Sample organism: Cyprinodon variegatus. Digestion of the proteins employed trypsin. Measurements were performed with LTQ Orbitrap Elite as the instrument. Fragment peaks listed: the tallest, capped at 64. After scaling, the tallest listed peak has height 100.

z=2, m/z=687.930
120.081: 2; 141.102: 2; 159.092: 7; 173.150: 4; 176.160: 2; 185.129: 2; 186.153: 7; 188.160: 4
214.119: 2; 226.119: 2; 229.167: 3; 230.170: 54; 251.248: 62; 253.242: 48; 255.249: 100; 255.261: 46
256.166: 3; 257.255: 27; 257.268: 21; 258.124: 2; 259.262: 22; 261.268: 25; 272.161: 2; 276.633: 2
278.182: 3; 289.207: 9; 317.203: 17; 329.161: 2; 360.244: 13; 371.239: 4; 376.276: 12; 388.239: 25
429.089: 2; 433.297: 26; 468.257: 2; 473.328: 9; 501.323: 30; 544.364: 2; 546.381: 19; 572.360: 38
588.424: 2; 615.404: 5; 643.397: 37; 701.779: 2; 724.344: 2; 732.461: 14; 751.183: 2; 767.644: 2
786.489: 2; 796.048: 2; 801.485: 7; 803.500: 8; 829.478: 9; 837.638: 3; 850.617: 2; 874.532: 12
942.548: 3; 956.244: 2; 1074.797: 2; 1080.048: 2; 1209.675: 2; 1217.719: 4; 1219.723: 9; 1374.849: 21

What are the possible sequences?
1. [+229.1629]-SALAAWLGK[+229.1629]: 0.99

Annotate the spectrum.
230.170 (intact tag), 572.360 (b(4)+), 643.397 (b(5)+), 501.323 (b(3)+), 433.297 (y(2)+), 388.239 (b(2)+), 1374.849 (precursor+), 546.381 (y(3)+), 317.203 (b(1)+), 732.461 (y(4)+), 360.244 (a(2)+), 376.276 (y(1)+), 874.532 (y(6)+), 289.207 (a(1)+), 829.478 (b(6)+), 473.328 (a(3)+), 803.500 (y(5)+), 159.092 (imm. W), 801.485 (a(6)+), 615.404 (a(5)+), 256.166 (int(ALA)), 544.364 (a(4)+), 329.161 (int(AAW))

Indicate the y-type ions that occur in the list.
y1, y2, y3, y4, y5 and y6.

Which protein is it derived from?
Fructose-bisphosphate aldolase (A0A3Q2EIU3), residues 310 to 318; number of other genes with the same peptide: 1.

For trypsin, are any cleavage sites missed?
None.